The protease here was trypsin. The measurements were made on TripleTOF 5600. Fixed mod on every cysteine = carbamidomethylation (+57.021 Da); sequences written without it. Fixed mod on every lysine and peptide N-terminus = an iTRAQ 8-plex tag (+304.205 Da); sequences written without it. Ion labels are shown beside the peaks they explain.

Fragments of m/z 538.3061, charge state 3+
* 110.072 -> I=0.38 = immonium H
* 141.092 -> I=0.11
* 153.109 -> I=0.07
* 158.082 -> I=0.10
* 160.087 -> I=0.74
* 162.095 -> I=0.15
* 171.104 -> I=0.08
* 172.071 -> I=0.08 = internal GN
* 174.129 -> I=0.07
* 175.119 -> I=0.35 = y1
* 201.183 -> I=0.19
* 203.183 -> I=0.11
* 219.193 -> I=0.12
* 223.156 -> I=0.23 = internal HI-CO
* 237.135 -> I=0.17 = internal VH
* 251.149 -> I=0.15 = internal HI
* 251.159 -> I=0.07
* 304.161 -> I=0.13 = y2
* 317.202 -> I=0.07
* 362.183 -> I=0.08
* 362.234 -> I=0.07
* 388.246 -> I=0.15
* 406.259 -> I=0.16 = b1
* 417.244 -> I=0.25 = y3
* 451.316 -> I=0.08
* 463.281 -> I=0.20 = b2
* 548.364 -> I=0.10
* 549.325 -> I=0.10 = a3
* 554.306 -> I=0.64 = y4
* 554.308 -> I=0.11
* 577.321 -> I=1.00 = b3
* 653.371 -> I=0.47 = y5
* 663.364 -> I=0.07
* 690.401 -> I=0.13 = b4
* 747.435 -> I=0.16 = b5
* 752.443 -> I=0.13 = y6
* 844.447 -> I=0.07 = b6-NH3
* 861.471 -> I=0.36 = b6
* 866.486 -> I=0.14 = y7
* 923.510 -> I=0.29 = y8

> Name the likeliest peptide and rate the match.
TGNLGNVVHIER (prob. 0.99)